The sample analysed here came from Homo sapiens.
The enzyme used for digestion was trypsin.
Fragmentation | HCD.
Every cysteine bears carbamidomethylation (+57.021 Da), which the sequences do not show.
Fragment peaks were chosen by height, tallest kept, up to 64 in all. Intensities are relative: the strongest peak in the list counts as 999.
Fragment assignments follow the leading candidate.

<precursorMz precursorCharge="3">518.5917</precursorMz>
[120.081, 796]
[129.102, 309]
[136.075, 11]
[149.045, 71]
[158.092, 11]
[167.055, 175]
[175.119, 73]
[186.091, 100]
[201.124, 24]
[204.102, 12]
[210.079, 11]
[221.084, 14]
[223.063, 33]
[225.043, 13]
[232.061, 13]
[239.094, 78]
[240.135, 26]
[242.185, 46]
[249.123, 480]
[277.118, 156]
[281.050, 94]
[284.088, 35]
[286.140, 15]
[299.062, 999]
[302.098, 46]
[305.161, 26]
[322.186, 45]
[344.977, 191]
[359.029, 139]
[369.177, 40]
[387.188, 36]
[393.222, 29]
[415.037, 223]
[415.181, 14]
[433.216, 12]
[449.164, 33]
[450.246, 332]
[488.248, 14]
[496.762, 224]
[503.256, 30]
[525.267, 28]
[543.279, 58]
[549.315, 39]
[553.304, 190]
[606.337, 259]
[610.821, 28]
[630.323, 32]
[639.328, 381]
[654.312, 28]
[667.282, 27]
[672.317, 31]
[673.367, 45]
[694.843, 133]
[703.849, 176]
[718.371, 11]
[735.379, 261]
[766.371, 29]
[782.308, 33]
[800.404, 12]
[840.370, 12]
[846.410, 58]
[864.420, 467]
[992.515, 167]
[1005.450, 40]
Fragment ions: 175.12 is y(1) +R, 322.19 is y(2) +F, 393.22 is y(3) +A, 450.25 is y(4) +G, 549.32 is y(5) +V, 606.34 is y(6) +G, 735.38 is y(7) +E, 864.42 is y(8) +Q(+0.98), 992.52 is y(9) +K, 496.76 is y(9)^2, 553.30 is y(10)^2 +I, 610.82 is y(11)^2 +D, 639.33 is y(12)^2 +G, 703.85 is y(13)^2 +E, 277.12 is b(2) +FE, 449.16 is b(4) +GD, 1005.45 is b(9), 158.09 is y(1)-NH3, 305.16 is y(2)-NH3, 433.22 is y(4)-NH3, 846.41 is y(8)-H2O, 488.25 is y(9)-NH3^2, 630.32 is y(12)-H2O^2, 694.84 is y(13)-H2O^2, 249.12 is a(2), 242.19 is internal IK, 284.09 is internal EGD-H2O, 286.14 is internal GDI, 302.10 is internal EGD, 369.18 is internal KQ(+0.98)E-H2O, 387.19 is internal KQ(+0.98)E, 415.18 is internal EGDI, 120.08 is immonium F
Match: FEGDIKQ(+0.98)EGVGAFR
Conf.: almost certain
Monoisotopic mass: 1552.7522 Da | Precursor mass error: +0.7 ppm | Precursor neutral mass: 1552.753 Da | Stretches of unproven order: none